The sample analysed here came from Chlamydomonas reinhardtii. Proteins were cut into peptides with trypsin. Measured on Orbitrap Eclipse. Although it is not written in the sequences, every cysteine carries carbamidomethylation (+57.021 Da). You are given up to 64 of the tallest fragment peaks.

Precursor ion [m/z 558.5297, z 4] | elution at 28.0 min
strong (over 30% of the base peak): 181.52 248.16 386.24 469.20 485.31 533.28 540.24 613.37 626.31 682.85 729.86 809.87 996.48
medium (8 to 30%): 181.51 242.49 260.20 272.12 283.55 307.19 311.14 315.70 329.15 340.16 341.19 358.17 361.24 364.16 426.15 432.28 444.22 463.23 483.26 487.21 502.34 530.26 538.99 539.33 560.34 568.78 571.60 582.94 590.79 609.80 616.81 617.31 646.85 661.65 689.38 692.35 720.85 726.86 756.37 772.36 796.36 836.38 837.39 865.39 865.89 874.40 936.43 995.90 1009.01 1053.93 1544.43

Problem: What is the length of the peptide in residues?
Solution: 19 amino acid residues.

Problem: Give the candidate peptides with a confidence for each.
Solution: KSAVVQCPEHVFCEQAITK
Conf.: confident

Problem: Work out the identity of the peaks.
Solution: 248.16 [y2] | 307.19 [b6^2] | 311.14 [EQA-H2O internal] | 329.15 [EQA internal] | 361.24 [y3] | 364.16 [PEH internal] | 386.24 [b4] | 432.28 [y4] | 463.23 [PEHV internal] | 485.31 [b5] | 560.34 [y5] | 568.78 [b10^2] | 582.94 [y14^3] | 609.80 [b11-NH3^2] | 613.37 [b6] | 616.81 [y10^2] | 682.85 [b12-H2O^2] | 689.38 [y6] | 720.85 [y12-H2O^2] | 729.86 [y12^2] | 756.37 [b7-NH3] | 809.87 [y13^2] | 836.38 [b14^2] | 865.39 [y14-NH3^2] | 865.89 [y14-NH3^2 iso1] | 996.48 [y8]

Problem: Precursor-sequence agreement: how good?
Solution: With a calculated m/z of 558.5291, the error comes to +1.0 ppm.